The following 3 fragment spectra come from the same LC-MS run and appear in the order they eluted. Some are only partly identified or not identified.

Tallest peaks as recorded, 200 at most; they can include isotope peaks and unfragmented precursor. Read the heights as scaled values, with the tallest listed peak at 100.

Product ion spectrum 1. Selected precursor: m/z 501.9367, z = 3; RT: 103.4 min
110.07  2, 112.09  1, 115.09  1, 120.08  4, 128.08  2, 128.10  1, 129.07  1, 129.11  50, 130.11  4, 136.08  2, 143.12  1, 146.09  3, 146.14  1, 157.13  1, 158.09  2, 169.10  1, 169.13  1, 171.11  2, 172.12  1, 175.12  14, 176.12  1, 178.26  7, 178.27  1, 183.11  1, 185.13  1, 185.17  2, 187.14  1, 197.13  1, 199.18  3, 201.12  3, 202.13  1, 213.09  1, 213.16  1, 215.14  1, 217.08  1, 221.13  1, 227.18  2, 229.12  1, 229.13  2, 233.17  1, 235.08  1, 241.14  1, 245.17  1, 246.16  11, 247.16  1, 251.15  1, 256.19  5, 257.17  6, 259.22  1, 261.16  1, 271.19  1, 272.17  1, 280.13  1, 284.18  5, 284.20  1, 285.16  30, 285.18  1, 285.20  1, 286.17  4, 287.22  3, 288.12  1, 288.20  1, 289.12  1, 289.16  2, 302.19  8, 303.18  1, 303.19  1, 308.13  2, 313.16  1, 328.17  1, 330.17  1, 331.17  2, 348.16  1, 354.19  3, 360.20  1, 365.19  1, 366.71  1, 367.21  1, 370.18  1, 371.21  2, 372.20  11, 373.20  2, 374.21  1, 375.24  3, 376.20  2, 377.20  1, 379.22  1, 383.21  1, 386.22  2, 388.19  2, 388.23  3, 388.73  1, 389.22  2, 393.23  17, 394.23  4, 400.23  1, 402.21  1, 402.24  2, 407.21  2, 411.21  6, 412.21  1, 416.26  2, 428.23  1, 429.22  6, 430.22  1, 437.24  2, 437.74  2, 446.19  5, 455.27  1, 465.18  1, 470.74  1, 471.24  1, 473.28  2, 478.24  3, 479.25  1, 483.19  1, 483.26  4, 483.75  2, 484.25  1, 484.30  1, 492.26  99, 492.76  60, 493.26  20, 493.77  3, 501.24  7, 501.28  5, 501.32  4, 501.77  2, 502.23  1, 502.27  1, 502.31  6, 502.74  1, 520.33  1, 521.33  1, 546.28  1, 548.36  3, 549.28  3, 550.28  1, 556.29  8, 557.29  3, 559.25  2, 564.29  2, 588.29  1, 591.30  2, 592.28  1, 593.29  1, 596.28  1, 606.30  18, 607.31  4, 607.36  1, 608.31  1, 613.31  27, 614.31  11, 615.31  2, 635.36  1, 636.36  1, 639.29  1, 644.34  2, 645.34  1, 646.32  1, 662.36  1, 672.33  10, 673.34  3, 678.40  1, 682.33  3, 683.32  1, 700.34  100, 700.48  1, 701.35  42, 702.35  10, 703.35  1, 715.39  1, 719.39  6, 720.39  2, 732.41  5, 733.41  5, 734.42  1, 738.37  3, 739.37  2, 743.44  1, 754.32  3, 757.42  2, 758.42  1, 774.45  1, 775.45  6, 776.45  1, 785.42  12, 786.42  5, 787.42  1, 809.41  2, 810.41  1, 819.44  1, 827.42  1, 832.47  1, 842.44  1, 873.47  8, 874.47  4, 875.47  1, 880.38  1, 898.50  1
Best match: GRDETLLLGAATMR - 0.90
Modifications: none
Theoretical neutral mass: 1502.7875 Da
Share of listed intensity explained: 11%
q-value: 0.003
Neutral mass: 1502.788 Da
Labelled peaks:
y1: 175.12
y3: 407.21
y4: 478.24
y5: 549.28
y6: 606.30
y7: 719.39
y7^2: 360.20
y8: 832.47
y9^2: 473.28
b5: 559.25
b5^2: 280.13
b6: 672.33
b7: 785.42
b8: 898.50
y1-17: 158.09
y6-18: 588.29
a6: 644.34
a7: 757.42
imm(R-17): 112.09
y1 iso1: 176.12
y4 iso1: 479.25
y5 iso1: 550.28
y6 iso1: 607.31
y6 iso2: 608.31
a6 iso1: 645.34
b6 iso1: 673.34
y7 iso1: 720.39
a7 iso1: 758.42
b7 iso1: 786.42
b7 iso2: 787.42

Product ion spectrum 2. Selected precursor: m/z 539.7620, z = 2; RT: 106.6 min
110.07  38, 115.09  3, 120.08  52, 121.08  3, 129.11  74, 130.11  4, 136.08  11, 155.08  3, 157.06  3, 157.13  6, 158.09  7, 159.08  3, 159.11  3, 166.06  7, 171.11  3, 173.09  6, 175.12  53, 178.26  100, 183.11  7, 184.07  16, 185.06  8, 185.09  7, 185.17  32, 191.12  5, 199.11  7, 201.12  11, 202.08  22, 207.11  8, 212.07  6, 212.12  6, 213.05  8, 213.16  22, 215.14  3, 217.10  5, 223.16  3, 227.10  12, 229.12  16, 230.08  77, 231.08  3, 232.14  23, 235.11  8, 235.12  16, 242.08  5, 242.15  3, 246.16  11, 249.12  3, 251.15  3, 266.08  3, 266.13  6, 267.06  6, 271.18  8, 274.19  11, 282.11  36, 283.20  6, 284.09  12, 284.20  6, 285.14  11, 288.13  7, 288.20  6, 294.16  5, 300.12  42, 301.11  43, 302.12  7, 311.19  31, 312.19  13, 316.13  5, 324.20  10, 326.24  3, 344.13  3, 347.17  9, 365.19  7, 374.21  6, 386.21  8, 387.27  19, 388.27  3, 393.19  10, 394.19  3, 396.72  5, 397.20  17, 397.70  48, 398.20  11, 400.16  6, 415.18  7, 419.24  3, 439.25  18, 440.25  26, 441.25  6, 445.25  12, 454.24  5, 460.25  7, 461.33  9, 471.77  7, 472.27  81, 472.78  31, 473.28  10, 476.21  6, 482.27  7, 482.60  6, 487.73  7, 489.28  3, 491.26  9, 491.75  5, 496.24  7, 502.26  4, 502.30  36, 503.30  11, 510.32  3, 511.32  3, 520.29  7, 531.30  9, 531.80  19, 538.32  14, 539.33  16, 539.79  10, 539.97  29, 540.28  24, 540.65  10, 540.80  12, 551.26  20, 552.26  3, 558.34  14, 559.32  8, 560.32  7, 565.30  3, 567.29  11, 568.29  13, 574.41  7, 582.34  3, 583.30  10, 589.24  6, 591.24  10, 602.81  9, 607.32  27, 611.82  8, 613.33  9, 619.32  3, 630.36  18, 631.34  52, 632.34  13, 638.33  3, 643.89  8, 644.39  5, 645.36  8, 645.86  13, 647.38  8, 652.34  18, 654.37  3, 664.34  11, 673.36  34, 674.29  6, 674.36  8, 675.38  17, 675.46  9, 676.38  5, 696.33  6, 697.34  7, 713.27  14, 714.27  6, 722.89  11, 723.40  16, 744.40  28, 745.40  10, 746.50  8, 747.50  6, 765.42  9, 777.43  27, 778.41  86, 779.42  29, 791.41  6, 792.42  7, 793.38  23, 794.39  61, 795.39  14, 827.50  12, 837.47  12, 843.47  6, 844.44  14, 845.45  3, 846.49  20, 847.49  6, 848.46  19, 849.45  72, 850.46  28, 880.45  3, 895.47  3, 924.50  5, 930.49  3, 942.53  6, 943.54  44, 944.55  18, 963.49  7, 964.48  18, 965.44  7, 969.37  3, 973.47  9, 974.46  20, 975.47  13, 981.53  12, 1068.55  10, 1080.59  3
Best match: NDAFQ(+0.98)DLVR - 0.98
Modifications: deamidation on Q5
Theoretical neutral mass: 1077.5091 Da
Share of listed intensity explained: 23%
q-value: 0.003
Neutral mass: 1077.509 Da
Labelled peaks:
y1: 175.12
y2: 274.19
y3: 387.27
y4: 502.30
y5: 631.34
y6: 778.41
y7: 849.45
y8: 964.48
b2: 230.08
b3: 301.11
y1-17: 158.09
y5-18: 613.33
b2-18: 212.07
b2-17: 213.05
b3-17: 284.09
a2: 202.08
imm(F): 120.08
imm(F) iso1: 121.08
b2 iso1: 231.08
b3 iso1: 302.12
y3 iso1: 388.27
y4 iso1: 503.30
y5 iso1: 632.34
y6 iso1: 779.42

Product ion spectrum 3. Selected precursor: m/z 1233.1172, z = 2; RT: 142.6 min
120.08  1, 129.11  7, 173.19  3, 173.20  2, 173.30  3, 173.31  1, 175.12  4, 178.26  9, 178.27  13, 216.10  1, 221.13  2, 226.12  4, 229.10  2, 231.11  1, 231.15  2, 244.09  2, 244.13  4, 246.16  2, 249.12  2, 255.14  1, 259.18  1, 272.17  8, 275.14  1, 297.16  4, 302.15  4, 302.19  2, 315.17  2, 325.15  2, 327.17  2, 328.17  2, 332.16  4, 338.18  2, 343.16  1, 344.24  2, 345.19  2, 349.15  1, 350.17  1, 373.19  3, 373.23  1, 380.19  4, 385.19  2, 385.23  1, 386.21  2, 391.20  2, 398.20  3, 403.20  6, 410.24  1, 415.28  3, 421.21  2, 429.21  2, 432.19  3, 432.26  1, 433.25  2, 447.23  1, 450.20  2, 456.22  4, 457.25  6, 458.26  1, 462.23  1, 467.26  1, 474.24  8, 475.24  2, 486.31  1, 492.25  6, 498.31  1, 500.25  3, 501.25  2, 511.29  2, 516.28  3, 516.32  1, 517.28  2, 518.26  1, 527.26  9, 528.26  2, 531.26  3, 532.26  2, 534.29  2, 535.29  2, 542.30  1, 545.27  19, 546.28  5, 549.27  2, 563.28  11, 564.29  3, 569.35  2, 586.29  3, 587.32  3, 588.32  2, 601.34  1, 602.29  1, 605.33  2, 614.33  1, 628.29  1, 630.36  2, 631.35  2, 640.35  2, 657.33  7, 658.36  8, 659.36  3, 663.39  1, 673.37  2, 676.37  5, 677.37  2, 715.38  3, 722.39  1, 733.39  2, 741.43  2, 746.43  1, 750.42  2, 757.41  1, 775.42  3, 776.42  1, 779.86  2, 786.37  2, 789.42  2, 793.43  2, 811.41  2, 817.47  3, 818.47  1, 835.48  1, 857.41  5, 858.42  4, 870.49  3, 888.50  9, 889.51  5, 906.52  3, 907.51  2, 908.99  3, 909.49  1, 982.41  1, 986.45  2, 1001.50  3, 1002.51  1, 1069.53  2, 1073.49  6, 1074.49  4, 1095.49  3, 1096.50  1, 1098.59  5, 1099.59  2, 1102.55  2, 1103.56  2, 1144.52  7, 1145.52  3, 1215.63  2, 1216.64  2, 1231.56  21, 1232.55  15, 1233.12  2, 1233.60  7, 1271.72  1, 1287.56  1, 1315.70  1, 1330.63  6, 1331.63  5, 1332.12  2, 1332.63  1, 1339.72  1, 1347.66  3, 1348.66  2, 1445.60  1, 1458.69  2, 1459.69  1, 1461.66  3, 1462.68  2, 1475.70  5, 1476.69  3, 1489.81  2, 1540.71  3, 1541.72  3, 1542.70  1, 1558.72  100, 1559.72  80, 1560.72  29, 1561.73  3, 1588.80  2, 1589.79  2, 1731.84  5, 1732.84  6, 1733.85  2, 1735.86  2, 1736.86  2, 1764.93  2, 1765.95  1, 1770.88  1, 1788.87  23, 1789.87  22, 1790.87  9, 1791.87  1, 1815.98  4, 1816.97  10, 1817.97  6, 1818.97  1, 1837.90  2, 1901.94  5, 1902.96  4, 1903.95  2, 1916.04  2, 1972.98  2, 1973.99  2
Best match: ENVADVTFIQDNESLSAQAGTVR selected as M+1 - 0.55
Neutral mass: 2464.220 Da (M+1 peak)
Labelled peaks:
y1: 175.12
y4: 432.26
y6: 631.35
y8: 789.42
y13: 1347.66
y14: 1475.70
y15: 1588.80
y16: 1735.86
b2: 244.09
b3: 343.16
b6: 628.29
y6-17: 614.33
y13-17: 1330.63
y14-17: 1458.69
y15-17^2: 786.37
y21-17^2: 1102.55
b3-18: 325.15
a2: 216.10
a3: 315.17
imm(F): 120.08
y13-17 iso1: 1331.63
y13-17 iso2: 1332.63
y13 iso1: 1348.66
y14-17 iso1: 1459.69
y14 iso1: 1476.69
y15 iso1: 1589.79
y16 iso1: 1736.86

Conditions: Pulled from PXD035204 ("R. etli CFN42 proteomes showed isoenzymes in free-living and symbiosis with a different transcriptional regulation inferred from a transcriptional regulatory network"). This one is from Rhizobium etli CFN 42. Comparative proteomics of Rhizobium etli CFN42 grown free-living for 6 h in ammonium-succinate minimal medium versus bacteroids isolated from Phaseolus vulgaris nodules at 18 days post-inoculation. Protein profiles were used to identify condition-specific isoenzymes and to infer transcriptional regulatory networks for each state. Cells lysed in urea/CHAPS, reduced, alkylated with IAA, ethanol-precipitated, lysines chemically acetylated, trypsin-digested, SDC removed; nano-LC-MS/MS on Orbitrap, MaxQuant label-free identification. The sample: strain: CFN42; material: free-living cells; setting: free-living culture; time: 6 h growth; medium: minimal medium with ammonium chloride and succinate. The proteins underwent trypsin digestion. Fragmentation by HCD; spectra measured on LTQ.